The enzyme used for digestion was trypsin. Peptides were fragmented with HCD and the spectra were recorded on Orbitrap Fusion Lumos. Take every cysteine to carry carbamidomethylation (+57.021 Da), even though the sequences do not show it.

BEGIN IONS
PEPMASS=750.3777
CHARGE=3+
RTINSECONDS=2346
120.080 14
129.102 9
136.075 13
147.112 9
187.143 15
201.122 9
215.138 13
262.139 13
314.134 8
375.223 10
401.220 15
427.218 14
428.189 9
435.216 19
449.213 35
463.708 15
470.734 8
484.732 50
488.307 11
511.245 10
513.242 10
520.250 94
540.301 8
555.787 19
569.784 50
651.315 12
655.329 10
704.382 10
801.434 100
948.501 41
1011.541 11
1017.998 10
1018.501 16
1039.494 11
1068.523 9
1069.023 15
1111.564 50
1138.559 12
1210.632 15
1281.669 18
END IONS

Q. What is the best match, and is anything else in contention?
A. {"ITGSHTYHAAVYFPSELLDK": "secure"}

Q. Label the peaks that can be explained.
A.
- imm F, 120.080
- y1-H2O+, 129.102
- imm Y, 136.075
- y1+, 147.112
- a2+, 187.143
- b2+, 215.138
- y2+, 262.139
- PSE internal, 314.134
- y3+, 375.223
- y7++, 401.220
- PSEL internal, 427.218
- b8++, 449.213
- b9++, 484.732
- y4+, 488.307
- b10-H2O++, 511.245
- b10++, 520.250
- PSELL internal, 540.301
- b11++, 569.784
- b12++, 651.315
- PSELLD internal, 655.329
- y6+, 704.382
- y7+, 801.434
- y8+, 948.501
- y18++, 1017.998
- y18++ iso1, 1018.501
- b10+, 1039.494
- y19++, 1068.523
- y19++ iso1, 1069.023
- y9+, 1111.564
- b11+, 1138.559
- y10+, 1210.632
- y11+, 1281.669